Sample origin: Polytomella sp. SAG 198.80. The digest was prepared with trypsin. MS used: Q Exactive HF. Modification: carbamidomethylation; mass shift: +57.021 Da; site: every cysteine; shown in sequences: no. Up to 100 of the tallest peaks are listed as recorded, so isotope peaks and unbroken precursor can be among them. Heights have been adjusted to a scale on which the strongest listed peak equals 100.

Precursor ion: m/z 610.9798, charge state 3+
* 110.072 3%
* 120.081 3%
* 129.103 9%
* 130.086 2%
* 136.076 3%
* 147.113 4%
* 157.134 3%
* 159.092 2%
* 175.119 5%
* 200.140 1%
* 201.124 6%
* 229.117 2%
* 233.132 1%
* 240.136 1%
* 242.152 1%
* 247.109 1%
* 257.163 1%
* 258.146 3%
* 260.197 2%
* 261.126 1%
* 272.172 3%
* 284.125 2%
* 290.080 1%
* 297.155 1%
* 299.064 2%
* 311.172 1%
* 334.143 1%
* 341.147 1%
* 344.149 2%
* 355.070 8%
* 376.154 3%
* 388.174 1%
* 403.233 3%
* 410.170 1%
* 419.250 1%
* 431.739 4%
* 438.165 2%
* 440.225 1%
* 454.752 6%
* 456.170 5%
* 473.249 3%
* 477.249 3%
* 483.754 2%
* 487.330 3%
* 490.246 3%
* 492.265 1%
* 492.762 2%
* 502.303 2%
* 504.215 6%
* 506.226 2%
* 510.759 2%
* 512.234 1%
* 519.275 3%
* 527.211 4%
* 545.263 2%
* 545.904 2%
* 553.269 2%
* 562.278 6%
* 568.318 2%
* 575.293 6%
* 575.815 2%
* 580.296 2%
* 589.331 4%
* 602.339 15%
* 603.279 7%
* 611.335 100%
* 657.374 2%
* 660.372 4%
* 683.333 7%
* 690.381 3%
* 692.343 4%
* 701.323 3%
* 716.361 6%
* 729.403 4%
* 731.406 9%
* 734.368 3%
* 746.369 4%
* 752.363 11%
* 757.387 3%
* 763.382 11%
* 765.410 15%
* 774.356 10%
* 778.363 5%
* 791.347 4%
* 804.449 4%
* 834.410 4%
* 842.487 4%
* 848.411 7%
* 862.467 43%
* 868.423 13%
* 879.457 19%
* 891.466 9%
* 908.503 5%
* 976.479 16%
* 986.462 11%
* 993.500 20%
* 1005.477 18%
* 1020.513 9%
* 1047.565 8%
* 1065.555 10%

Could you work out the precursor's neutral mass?
The expression (m/z − 1.00728) × 3 evaluates to 1829.918 Da.

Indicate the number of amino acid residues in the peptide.
Length: 17 residues.

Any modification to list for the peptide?
No, none.

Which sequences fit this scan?
KVPDAGDANTPYDQVLK (99%)

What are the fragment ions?
* 129.103 = y_1-18
* 130.086 = y_1-17
* 136.076 = imm(Y)
* 147.113 = y_1
* 260.197 = y_2
* 284.125 = int PDA
* 341.147 = int PDAG
* 376.154 = int PYD
* 431.739 = y_7^2+
* 456.170 = int PDAGD
* 473.249 = y_8-18^2+
* 487.330 = y_4
* 506.226 = int YDQV
* 527.211 = int PDAGDA
* 568.318 = b_6
* 603.279 = int PYDQV
* 683.333 = b_7
* 716.361 = int PYDQVL
* 765.410 = y_6
* 834.410 = b_16-17^2+
* 862.467 = y_7
* 868.423 = b_9

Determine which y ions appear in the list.
y1, y2, y4, y6 and y7.